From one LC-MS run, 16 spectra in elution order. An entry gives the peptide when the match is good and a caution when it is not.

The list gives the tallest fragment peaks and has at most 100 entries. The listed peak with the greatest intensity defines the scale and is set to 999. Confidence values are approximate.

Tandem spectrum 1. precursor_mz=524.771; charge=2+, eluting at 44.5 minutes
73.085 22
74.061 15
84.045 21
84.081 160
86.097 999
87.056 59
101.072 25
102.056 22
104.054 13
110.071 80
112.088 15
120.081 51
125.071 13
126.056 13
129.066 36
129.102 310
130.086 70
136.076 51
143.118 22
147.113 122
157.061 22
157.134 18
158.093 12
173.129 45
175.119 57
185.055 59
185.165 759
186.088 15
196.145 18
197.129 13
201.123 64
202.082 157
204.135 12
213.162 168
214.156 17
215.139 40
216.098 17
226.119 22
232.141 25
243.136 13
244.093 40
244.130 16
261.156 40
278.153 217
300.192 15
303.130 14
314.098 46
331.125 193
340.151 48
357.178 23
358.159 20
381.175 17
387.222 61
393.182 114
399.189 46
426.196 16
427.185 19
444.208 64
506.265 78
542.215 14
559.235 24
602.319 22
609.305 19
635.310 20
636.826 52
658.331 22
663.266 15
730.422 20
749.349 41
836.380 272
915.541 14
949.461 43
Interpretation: VLSNELDMK [likely]
Assignments:
84.045 → Imm-E-H2O
84.081 → Imm-K-NH3
86.097 → Imm-L/I
87.056 → Imm-N
102.056 → Imm-E
104.054 → Imm-M
129.102 → y1-H2O+
130.086 → y1-NH3+
147.113 → y1+
173.129 → int(LS-CO)
185.165 → a2+
201.123 → int(LS)
202.082 → int(SN)
213.162 → b2+
215.139 → int(EL-CO)
216.098 → int(NE-CO)
243.136 → int(EL)
244.093 → int(NE)
278.153 → y2+
300.192 → b3+
331.125 → int(SNE)
340.151 → int(ELD-H2O)
357.178 → int(NEL)
358.159 → int(ELD)
393.182 → y3+
444.208 → int(LSNE)
506.265 → y4+
635.310 → y5+
749.349 → y6+
836.380 → y7+
949.461 → y8+

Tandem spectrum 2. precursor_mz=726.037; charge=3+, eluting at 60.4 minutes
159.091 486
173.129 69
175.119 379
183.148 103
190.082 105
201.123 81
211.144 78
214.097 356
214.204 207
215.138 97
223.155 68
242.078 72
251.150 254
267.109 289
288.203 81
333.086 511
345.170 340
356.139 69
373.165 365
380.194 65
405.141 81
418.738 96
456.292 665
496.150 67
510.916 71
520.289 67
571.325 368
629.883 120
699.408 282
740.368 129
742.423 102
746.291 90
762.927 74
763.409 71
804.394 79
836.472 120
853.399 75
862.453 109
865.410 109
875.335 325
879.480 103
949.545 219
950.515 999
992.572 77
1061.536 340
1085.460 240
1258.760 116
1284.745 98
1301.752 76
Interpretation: no confident match

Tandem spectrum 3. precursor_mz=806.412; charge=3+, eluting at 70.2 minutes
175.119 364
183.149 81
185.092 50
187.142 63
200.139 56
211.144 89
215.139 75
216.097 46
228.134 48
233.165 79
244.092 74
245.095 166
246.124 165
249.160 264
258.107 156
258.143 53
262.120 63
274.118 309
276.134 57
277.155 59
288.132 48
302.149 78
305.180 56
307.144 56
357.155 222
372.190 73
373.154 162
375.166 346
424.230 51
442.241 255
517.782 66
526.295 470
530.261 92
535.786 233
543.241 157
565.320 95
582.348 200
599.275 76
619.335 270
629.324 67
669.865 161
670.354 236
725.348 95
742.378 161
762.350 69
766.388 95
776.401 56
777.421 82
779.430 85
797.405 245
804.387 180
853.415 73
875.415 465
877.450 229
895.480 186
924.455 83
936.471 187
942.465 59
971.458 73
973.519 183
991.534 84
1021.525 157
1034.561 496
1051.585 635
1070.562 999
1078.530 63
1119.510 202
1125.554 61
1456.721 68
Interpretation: IYGWHFAPM[+15.9949]QVPGFVEVHSAK picked at isotope +1 [very likely]
Cleavages seen: 9 of 20
Assignments:
200.139 → y2-H2O+
249.160 → a2+
277.155 → b2+
302.149 → int(PGF)
305.180 → y3+
373.154 → int(PM[+15.9949]Q)
424.230 → y4-H2O+
442.241 → y4+
530.261 → int(PGFVE)
535.786 → y10++
670.354 → y6+
804.387 → b6+
875.415 → b7+
973.519 → y9+
1070.562 → y10+
1119.510 → b9+

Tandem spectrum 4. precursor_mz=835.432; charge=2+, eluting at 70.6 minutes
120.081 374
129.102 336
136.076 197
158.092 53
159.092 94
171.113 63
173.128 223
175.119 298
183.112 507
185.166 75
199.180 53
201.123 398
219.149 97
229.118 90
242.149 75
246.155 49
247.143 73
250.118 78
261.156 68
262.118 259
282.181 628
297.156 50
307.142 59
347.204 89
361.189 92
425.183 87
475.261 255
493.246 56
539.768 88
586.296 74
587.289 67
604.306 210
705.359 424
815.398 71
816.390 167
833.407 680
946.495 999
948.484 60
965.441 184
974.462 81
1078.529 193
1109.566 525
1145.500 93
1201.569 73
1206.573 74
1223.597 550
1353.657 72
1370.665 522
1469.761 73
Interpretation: no confident match

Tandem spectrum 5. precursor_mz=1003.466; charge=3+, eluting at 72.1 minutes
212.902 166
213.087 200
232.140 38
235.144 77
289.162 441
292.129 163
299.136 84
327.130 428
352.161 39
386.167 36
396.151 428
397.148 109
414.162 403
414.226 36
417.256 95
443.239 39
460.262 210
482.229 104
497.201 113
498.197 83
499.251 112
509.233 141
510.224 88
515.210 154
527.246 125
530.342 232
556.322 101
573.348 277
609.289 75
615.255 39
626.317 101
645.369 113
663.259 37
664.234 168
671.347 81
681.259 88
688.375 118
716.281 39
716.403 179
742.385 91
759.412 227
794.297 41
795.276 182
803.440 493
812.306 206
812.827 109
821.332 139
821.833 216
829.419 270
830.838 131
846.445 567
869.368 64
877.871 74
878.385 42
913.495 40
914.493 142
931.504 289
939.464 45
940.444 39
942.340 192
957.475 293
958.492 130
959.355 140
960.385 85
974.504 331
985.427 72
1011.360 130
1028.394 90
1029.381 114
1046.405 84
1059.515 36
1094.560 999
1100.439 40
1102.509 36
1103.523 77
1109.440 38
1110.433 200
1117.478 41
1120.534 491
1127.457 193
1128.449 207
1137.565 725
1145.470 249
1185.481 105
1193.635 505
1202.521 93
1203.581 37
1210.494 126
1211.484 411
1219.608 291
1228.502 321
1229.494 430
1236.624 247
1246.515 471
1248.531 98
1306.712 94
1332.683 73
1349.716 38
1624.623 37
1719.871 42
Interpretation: QDGGGEHMFSVTPDNSLVYQSADLK[+43.0058]GGR [very likely]
Cleavages seen: 16 of 27
Assignments:
213.087 → int(PD)
232.140 → y2+
289.162 → y3+
292.129 → int(YQ)
327.130 → int(PDN)
397.148 → b5-H2O+
414.162 → int(PDNS)
443.239 → y4-NH3+
460.262 → y4+
527.246 → int(PDNSL)
556.322 → y5-NH3+
573.348 → y5+
615.255 → b12-NH3++
626.317 → int(PDNSLV)
664.234 → b7-NH3+
671.347 → y6-NH3+
681.259 → b7+
688.375 → y6+
742.385 → y7-NH3+
759.412 → y7+
794.297 → b8-H2O+
795.276 → b8-NH3+
812.306 → b8+
821.332 → b16-H2O++
821.833 → b16-NH3++
829.419 → y8-NH3+
846.445 → y8+
877.871 → b17-H2O++
942.340 → b9-NH3+
957.475 → y9-NH3+
974.504 → y9+
1028.394 → b10-H2O+
1029.381 → b10-NH3+
1046.405 → b10+
1117.478 → a11+
1120.534 → y10-NH3+
1127.457 → b11-H2O+
1128.449 → b11-NH3+
1137.565 → y10+
1145.470 → b11+
1219.608 → y11-NH3+
1228.502 → b12-H2O+
1229.494 → b12-NH3+
1236.624 → y11+
1246.515 → b12+
1332.683 → y12-NH3+
1349.716 → y12+

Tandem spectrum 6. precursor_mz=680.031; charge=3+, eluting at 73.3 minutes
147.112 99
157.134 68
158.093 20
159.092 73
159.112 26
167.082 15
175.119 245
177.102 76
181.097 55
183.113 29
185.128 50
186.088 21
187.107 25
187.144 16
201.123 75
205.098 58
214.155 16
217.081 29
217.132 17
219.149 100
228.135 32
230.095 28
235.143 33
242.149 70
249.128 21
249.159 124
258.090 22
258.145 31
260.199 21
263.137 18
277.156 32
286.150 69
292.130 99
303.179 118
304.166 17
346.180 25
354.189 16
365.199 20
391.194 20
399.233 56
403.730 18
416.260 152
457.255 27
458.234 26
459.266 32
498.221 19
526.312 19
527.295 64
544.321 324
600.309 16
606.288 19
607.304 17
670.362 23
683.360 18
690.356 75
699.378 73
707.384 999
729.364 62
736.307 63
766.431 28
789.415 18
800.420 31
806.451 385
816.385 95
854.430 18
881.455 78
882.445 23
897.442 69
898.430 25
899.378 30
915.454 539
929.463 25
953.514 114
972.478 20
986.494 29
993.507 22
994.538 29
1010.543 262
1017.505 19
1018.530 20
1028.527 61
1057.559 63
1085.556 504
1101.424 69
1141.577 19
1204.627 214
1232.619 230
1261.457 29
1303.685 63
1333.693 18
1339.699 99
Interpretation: VSNWIVTDLGFVYQLQR [likely]
Assignments:
158.093 → y1-NH3+
159.092 → Imm-W
159.112 → a2+
175.119 → y1+
177.102 → int(GF-CO)
183.113 → int(VT-H2O)
187.107 → b2+
201.123 → int(VT)
205.098 → int(GF)
214.155 → int(QL-CO)
217.081 → int(TD)
235.143 → int(VY-CO)
242.149 → int(QL)
263.137 → int(VY)
286.150 → y2-NH3+
292.130 → int(YQ)
303.179 → y2+
304.166 → int(GFV)
354.189 → y5++
391.194 → int(VYQ)
399.233 → y3-NH3+
403.730 → y6++
416.260 → y3+
526.312 → y4-H2O+
527.295 → y4-NH3+
544.321 → y4+
600.309 → b5+
670.362 → y11++
690.356 → y5-NH3+
699.378 → b6+
707.384 → y5+
789.415 → y6-NH3+
800.420 → b7+
806.451 → y6+
897.442 → b8-H2O+
898.430 → b8-NH3+
915.454 → b8+
953.514 → y7+
993.507 → y8-NH3+
1010.543 → y8+
1028.527 → b9+
1057.559 → a10+
1085.556 → b10+
1204.627 → a11+
1232.619 → b11+
1339.699 → y11+

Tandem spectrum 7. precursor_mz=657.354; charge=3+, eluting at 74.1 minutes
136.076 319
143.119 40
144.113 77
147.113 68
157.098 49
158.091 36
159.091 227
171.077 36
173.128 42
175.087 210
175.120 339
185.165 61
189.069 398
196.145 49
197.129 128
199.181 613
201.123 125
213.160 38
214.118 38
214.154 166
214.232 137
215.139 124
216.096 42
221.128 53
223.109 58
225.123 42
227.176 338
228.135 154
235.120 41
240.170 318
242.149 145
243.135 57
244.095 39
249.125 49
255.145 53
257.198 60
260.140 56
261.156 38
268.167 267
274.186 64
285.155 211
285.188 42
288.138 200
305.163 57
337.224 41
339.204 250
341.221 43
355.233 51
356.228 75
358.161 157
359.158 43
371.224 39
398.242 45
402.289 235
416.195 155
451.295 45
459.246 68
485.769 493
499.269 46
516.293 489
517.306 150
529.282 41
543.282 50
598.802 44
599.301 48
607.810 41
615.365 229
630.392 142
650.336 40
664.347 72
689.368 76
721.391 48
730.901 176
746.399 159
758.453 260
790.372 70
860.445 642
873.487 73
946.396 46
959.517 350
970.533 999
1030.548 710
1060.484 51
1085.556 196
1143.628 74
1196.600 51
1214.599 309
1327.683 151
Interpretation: MGVQILIEDPDQLDKVR picked at isotope +1 [near certain]
Cleavages seen: 15 of 16
Assignments:
158.091 → y1-NH3+
175.120 → y1+
189.069 → b2+
260.140 → a3+
274.186 → y2+
285.155 → int(GVQ)
288.138 → b3+
341.221 → int(VQI)
355.233 → int(QIL)
358.161 → int(IED)
371.224 → y6-NH3++
398.242 → int(GVQI)
402.289 → y3+
416.195 → b4+
485.769 → y8++
517.306 → y4+
529.282 → b5+
543.282 → y9++
598.802 → y10-H2O++
599.301 → y10-NH3++
607.810 → y10++
630.392 → y5+
664.347 → y11++
758.453 → y6+
873.487 → y7+
970.533 → y8+
1085.556 → y9+
1196.600 → y10-H2O+
1214.599 → y10+
1327.683 → y11+

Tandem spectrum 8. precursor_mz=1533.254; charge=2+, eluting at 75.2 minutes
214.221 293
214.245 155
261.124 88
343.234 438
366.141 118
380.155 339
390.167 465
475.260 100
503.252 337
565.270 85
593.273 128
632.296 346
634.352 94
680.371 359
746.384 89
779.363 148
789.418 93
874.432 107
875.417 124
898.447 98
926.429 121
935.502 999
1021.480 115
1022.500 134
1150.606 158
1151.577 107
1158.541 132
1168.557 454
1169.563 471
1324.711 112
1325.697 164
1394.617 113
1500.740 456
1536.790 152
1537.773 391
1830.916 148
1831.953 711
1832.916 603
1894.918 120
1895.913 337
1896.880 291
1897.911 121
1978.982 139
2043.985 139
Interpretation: KNPYEIEFFPNM[+15.9949]PDNFKPGFGAYPVK picked at isotope +3 [likely] or KN[+0.9840]PYEIEFFPNM[+15.9949]PDNFKPGFGAYPVK picked at isotope +2 [long shot]
Assignments under the best match:
343.234 → y3+
390.167 → int(PYE)
503.252 → b4+
593.273 → int(PGFGAY)
632.296 → b5+
634.352 → y6+
779.363 → int(PYEIEF)
874.432 → b7+
935.502 → y9+
1021.480 → b8+
1168.557 → b9+
1169.563 → b9+ M+1
1324.711 → y12+
1536.790 → y14+
1830.916 → y17-CH4SO+
1894.918 → y17+
1895.913 → y17+ M+1

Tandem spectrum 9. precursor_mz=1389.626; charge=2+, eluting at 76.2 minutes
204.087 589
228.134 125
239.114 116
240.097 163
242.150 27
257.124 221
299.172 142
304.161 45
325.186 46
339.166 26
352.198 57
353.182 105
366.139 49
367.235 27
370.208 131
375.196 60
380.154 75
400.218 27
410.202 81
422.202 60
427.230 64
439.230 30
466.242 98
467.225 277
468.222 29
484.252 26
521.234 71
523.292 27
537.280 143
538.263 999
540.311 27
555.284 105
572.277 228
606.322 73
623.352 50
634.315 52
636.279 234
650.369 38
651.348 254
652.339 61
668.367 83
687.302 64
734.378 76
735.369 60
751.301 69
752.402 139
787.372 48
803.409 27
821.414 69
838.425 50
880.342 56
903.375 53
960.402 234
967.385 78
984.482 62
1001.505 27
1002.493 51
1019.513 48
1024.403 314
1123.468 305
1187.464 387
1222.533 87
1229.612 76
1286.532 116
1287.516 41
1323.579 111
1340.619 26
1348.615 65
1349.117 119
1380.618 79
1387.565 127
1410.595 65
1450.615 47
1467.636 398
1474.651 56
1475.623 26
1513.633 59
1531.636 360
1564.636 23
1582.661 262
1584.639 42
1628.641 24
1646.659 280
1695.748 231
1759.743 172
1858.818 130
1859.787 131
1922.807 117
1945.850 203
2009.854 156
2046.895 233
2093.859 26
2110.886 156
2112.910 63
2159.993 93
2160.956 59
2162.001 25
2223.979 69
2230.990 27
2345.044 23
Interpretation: none found

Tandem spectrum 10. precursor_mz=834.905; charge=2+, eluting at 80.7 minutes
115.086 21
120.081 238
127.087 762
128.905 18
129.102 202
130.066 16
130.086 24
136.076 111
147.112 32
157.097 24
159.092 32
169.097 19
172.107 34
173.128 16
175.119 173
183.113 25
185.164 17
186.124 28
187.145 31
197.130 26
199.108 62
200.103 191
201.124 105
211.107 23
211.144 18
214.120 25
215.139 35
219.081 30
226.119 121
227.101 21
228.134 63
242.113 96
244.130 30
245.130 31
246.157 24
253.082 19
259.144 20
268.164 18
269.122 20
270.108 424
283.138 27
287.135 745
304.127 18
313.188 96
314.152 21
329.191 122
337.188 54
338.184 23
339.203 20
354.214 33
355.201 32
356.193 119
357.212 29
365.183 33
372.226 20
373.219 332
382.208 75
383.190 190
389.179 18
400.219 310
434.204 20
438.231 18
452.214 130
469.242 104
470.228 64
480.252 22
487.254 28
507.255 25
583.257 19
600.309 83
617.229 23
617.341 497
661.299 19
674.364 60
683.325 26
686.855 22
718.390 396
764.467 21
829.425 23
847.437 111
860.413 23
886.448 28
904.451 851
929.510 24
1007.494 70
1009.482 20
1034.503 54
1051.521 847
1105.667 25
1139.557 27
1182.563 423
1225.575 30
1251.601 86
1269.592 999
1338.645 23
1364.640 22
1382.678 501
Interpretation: DK[+43.0058]LSMFGETPFPTR [very likely]
Cleavages seen: 10 of 13
Assignments:
120.081 → Imm-F
173.128 → int(LS-CO)
175.119 → y1+
183.113 → int(LS-H2O)
199.108 → int(TP)
201.124 → int(LS)
219.081 → int(SM)
245.130 → int(PF)
269.122 → b2-H2O+
270.108 → b2-NH3+
287.135 → b2+
356.193 → y3-NH3+
372.226 → a3+
373.219 → y3+
382.208 → b3-H2O+
383.190 → b3-NH3+
400.219 → b3+
469.242 → b4-H2O+
470.228 → b4-NH3+
487.254 → b4+
600.309 → y5-NH3+
617.341 → y5+
683.325 → y12-NH3++
718.390 → y6+
829.425 → y7-H2O+
847.437 → y7+
886.448 → y8-H2O+
904.451 → y8+
1034.503 → y9-NH3+
1051.521 → y9+
1182.563 → y10+
1269.592 → y11+
1382.678 → y12+

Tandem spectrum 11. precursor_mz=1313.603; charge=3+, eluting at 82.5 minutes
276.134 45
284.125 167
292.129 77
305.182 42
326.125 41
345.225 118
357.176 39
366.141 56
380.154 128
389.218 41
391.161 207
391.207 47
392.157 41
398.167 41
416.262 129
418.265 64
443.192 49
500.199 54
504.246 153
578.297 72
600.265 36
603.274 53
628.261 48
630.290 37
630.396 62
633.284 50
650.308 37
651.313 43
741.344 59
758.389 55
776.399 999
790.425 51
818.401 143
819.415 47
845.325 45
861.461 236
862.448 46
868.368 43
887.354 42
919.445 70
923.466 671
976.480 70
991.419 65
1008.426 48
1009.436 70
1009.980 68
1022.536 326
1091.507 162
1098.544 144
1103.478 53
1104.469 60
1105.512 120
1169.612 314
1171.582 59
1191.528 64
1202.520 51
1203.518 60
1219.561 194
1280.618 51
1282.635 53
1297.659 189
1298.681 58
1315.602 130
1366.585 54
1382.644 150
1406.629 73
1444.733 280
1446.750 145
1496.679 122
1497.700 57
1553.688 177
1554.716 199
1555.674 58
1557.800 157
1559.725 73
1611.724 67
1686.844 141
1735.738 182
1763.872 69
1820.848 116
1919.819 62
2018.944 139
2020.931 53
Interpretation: NFELFMYEGC[+57.0215]GHAFTNPTGPLGNYNEDAC[+57.0215]TLALGR picked at isotope +2 [very likely]
Cleavages seen: 18 of 34
Assignments:
345.225 → y3+
391.161 → b3+
392.157 → int(NYN)
416.262 → y4+
504.246 → b4+
630.396 → y6+
651.313 → b5+
790.425 → y7+
861.461 → y8+
976.480 → y9+
1008.426 → b17++
1009.980 → y19++
1105.512 → y10+
1219.561 → y11+
1382.644 → y12+
1496.679 → y13+
1553.688 → y14+
1763.872 → y16+
1820.848 → y17+
2018.944 → y19+

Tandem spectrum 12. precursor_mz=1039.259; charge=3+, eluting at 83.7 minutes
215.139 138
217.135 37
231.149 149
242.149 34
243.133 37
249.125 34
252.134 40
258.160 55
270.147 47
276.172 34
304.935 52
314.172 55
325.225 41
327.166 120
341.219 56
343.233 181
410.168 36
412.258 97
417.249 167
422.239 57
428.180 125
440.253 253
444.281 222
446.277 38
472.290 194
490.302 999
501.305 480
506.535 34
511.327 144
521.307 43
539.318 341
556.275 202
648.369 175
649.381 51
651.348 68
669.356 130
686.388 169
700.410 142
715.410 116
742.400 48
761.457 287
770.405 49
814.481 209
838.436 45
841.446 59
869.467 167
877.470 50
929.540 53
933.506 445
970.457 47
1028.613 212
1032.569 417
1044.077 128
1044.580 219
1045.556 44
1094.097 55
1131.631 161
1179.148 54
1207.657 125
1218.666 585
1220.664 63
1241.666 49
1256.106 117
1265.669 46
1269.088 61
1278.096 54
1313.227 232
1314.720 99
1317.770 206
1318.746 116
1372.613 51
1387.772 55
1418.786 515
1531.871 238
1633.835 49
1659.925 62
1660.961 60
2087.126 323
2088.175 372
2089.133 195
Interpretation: TIKFPTAGLVPDSQKITVSVVGDLFGPSLK picked at isotope +1 [near certain]
Cleavages seen: 15 of 29
Assignments:
215.139 → b2+
242.149 → y5-H2O++
252.134 → int(PTA-H2O)
270.147 → int(PTA)
276.172 → int(KF)
325.225 → b3-H2O+
327.166 → int(PTAG)
341.219 → int(AGLV)
343.233 → b3+
428.180 → int(PDSQ)
440.253 → int(PTAGL)
444.281 → y4+
472.290 → b4-H2O+
490.302 → b4+
501.305 → y5+
539.318 → int(PTAGLV)
556.275 → int(PDSQK)
648.369 → y6+
669.356 → int(PDSQKI)
761.457 → y7+
929.540 → b9+
933.506 → y9+
1028.613 → b10+
1032.569 → y10+
1044.077 → y20++
1044.580 → y20++ M+1
1131.631 → y11+
1218.666 → y12+
1313.227 → y26++
1418.786 → y14+
1531.871 → y15+
2087.126 → y20+

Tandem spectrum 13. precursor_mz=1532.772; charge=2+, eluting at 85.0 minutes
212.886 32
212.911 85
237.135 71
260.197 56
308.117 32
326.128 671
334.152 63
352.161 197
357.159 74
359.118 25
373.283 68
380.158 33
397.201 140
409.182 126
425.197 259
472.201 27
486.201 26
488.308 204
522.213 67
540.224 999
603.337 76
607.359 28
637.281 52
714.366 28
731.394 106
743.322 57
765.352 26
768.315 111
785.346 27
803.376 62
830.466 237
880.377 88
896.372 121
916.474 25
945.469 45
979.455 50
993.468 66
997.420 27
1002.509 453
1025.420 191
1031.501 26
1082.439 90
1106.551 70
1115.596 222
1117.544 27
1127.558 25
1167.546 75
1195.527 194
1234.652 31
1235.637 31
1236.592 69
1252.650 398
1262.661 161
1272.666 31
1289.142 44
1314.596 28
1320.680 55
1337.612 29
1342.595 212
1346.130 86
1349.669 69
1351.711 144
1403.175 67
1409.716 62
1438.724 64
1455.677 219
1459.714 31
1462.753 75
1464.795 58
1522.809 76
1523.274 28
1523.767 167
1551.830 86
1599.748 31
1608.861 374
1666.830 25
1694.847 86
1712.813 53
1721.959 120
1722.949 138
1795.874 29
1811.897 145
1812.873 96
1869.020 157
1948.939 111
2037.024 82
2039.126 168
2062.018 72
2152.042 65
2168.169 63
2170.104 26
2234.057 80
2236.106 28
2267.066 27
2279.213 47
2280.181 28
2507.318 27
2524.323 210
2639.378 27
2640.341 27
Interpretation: MGHVDPMQEGLFIGSLVHIGDVQDDILK picked at isotope +1 [near certain]
Cleavages seen: 23 of 27
Assignments:
237.135 → int(HV)
260.197 → y2+
308.117 → b3-H2O+
326.128 → b3+
352.161 → int(HVD)
357.159 → int(PMQ)
359.118 → int(QDD)
373.283 → y3+
397.201 → a4+
409.182 → int(GHVD)
425.197 → b4+
472.201 → int(QDDI)
486.201 → int(PMQE)
488.308 → y4+
522.213 → b5-H2O+
540.224 → b5+
603.337 → y5+
637.281 → b6+
714.366 → y6-NH3+
731.394 → y6+
768.315 → b7+
830.466 → y7+
896.372 → b8+
997.420 → a9+
1002.509 → y9+
1025.420 → b9+
1031.501 → b19++
1082.439 → b10+
1115.596 → y10+
1117.544 → b21++
1195.527 → b11+
1234.652 → y11-H2O+
1235.637 → y11-NH3+
1252.650 → y11+
1262.661 → y23++
1314.596 → a12+
1337.612 → b25-NH3++
1342.595 → b12+
1346.130 → b25++
1351.711 → y12+
1455.677 → b13+
1464.795 → y13+
1523.274 → p-H2O++
1523.767 → p-NH3++
1551.830 → y14+
1599.748 → b15+
1608.861 → y15+
1712.813 → b16+
1721.959 → y16+
1722.949 → y16+ M+1
1811.897 → b17+
1869.020 → y17+
1948.939 → b18+
2039.126 → y19+
2062.018 → b19+
2168.169 → y20+
2234.057 → b21+
2279.213 → y21-NH3+
2507.318 → y23-NH3+
2524.323 → y23+
2639.378 → y24+

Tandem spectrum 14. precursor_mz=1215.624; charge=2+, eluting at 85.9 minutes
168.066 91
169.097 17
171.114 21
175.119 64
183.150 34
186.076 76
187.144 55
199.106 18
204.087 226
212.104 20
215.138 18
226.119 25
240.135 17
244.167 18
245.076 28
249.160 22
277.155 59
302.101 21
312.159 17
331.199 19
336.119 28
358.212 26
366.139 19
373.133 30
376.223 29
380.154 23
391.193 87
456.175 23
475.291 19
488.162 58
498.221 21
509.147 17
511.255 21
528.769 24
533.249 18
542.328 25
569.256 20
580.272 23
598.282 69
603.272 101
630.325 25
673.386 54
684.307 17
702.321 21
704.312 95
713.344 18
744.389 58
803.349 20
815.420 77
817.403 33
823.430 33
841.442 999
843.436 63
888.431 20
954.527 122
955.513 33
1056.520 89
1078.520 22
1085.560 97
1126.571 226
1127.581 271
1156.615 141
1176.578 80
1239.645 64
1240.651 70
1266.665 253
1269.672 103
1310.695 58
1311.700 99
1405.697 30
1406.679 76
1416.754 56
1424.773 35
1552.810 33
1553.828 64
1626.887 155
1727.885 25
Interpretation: TIDEGADTPLFLAMLPPNTTSPK picked at isotope +1 [near certain]
Cleavages seen: 11 of 22
Assignments:
187.144 → a2+
215.138 → b2+
244.167 → y2+
302.101 → int(DEG)
312.159 → b3-H2O+
331.199 → y3+
358.212 → int(PLF)
373.133 → int(DEGA)
498.221 → b5-H2O+
511.255 → int(PPNTT)
569.256 → b6-H2O+
598.282 → int(PPNTTS)
744.389 → y7+
803.349 → b8+
823.430 → y8-H2O+
841.442 → y8+
954.527 → y9+
1085.560 → y10+
1156.615 → y11+
1269.672 → y12+
1416.754 → y13+
1626.887 → y15+

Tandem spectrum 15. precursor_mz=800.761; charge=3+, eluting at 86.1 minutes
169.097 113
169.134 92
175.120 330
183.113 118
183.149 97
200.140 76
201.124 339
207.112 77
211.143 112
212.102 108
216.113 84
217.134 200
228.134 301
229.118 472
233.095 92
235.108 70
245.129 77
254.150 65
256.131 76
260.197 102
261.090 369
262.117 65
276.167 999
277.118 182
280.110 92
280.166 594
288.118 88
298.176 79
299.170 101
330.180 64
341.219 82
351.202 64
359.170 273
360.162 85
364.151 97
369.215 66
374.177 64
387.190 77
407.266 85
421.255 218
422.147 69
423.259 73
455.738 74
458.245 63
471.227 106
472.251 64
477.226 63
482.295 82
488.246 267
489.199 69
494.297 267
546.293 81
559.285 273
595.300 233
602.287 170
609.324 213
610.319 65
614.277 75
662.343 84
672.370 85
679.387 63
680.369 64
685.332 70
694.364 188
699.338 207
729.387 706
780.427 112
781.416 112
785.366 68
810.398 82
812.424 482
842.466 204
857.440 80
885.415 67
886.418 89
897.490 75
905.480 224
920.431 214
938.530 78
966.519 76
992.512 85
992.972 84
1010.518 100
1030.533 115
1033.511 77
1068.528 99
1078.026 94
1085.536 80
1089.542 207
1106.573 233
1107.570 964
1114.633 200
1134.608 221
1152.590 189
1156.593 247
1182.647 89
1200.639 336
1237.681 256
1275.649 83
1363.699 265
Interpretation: MEVELPLPVTALPGTATAN[+0.9840]AYIK [near certain]
Cleavages seen: 14 of 22
Assignments:
233.095 → a2+
256.131 → int(PGT)
260.197 → y2+
261.090 → b2+
280.166 → int(PVT-H2O)
288.118 → int(TAN[+0.9840])
298.176 → int(PVT)
360.162 → b3+
369.215 → int(PVTA)
407.266 → int(PLPV)
423.259 → y3+
482.295 → int(PVTAL)
489.199 → b4+
494.297 → y4+
602.287 → b5+
609.324 → y5+
680.369 → y6+
699.338 → b6+
781.416 → y7+
812.424 → b7+
842.466 → y17-H2O++
992.512 → y10-H2O+
1010.518 → y10+
1107.570 → y11+
1200.639 → p++

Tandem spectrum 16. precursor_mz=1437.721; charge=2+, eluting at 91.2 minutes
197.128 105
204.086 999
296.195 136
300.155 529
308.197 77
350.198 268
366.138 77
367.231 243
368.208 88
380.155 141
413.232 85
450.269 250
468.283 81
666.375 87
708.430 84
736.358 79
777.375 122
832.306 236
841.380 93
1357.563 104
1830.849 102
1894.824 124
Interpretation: GEILPVVATVFNYLQDC[+57.0215]ISM[+15.9949]EVTMK picked at isotope +1 [toss-up] or GEILPVVATVFNYLQDC[+57.0215]ISMEVTM[+15.9949]K picked at isotope +1 [toss-up]
Assignments under the best match:
296.195 → int(PVV)
300.155 → b3+
367.231 → int(PVVA)
413.232 → b4+
468.283 → int(PVVAT)
708.430 → b7+
777.375 → y7-CH4SO+
841.380 → y7+
1357.563 → y11+
1894.824 → y15+

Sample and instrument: The analysed material came from Dreissena polymorpha. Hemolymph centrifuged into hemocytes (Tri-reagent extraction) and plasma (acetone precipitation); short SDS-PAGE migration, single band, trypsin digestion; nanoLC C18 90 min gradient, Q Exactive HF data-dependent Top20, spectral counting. Protein digestion was performed with trypsin. The data come from Q Exactive HF.